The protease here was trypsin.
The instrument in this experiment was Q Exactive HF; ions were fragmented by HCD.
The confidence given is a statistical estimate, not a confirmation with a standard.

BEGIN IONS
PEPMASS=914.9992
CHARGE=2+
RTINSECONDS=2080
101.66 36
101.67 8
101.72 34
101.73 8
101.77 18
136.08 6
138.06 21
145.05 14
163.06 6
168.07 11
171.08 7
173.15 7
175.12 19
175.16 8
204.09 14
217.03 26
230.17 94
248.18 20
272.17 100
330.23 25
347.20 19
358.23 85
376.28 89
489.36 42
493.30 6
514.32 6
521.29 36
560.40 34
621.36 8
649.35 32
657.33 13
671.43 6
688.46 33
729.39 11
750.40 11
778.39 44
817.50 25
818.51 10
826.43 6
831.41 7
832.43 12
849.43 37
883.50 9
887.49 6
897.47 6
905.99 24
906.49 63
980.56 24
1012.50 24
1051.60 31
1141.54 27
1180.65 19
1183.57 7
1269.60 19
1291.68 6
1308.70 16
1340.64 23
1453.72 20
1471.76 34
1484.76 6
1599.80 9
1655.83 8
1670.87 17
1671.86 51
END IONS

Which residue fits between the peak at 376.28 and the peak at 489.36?
The distance between the peaks is 113.08, which fits the residue mass of leucine or isoleucine (L/I), 113.08.

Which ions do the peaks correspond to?
136.08 [immonium Y], 230.17 [whole tag], 330.23 [a1], 358.23 [b1], 376.28 [y1], 489.36 [y2], 493.30 [a2], 521.29 [b2], 560.40 [y3], 621.36 [a3], 649.35 [b3], 671.43 [y4-NH3], 688.46 [y4], 750.40 [a4], 778.39 [b4], 817.50 [y5], 849.43 [b5], 905.99 [parent-H2O++], 906.49 [parent-NH3++], 980.56 [y6], 1012.50 [b6], 1051.60 [y7], 1141.54 [b7], 1180.65 [y8], 1269.60 [b8], 1291.68 [y9-NH3], 1308.70 [y9], 1340.64 [b9], 1453.72 [b10], 1471.76 [y10]

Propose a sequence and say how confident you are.
1. [+229.1629]-QYQEAYEQALK[+229.1629]	0.99

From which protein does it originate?
Annexin A3 (Anxa3, P14669), residues 60 to 70.